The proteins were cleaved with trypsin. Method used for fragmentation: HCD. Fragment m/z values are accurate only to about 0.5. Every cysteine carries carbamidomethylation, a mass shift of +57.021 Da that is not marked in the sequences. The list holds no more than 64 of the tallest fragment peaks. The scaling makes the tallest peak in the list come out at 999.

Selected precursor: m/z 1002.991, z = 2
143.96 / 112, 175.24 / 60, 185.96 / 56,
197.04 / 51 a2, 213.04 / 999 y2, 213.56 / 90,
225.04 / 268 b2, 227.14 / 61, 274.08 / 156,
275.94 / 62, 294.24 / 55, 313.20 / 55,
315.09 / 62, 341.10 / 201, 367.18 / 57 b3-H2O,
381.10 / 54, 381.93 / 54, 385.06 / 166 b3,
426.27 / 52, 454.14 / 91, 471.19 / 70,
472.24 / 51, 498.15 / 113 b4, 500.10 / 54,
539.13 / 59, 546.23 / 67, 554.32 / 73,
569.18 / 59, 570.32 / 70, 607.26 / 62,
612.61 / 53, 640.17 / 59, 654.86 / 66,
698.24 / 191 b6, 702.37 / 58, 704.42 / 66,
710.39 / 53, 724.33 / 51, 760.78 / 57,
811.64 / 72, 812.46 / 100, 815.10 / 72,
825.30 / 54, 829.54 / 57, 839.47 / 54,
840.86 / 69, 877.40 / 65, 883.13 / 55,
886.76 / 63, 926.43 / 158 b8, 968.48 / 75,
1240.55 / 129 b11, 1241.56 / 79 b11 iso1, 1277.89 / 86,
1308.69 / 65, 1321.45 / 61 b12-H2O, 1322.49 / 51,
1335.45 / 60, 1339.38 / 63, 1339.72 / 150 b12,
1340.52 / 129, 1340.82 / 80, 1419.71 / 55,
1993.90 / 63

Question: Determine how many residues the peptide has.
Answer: A total of 18 residues.

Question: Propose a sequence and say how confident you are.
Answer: {"SHCIAEIDKDAVPENLPP": "very strong"}

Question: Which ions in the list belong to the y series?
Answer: y2.

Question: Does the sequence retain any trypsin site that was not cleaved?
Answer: 1 missed: after K9.

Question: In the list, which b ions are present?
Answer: b2, b3, b4, b6, b8, b11 and b12.